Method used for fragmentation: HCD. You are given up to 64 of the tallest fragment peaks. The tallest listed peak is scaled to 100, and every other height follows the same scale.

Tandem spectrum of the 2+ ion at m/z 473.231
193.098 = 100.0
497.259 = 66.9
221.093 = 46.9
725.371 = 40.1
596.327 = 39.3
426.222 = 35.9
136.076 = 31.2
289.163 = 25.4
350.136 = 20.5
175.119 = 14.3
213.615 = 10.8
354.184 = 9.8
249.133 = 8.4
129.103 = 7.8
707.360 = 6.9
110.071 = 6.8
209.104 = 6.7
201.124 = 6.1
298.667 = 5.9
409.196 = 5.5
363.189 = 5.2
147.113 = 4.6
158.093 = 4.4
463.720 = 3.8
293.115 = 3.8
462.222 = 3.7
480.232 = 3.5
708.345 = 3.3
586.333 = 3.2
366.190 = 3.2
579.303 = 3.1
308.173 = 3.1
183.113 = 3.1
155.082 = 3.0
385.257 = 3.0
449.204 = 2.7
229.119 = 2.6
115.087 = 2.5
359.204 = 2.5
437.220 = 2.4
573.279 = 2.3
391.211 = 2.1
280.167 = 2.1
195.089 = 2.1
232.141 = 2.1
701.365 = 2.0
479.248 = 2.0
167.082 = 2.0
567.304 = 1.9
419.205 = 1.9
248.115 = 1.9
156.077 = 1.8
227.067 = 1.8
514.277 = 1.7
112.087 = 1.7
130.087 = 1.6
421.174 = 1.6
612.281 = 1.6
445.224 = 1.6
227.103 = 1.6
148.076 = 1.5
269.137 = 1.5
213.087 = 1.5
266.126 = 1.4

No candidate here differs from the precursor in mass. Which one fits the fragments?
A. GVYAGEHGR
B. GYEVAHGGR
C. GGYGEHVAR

B - GYEVAHGGR.

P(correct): 0.99
What each peak is: y1 (175.119); y2 (232.141); y3 (289.163); y4 (426.222); y4^2 (213.615); y5 (497.259); y5^2 (249.133); y6 (596.327); y6^2 (298.667); y7 (725.371); y7^2 (363.189); b2 (221.093); b3 (350.136); b4 (449.204); y1-NH3 (158.093); y4-NH3 (409.196); y5-NH3 (480.232); y6-NH3 (579.303); y7-H2O (707.360); y7-NH3 (708.345); y7-H2O^2 (354.184); a2 (193.098); int HG (195.089); int EV-CO (201.124); int AH (209.104); int EV (229.119); int AHG (266.126); int YE (293.115); int VAH (308.173); imm H (110.071); imm R-NH3 (112.087); imm Y (136.076)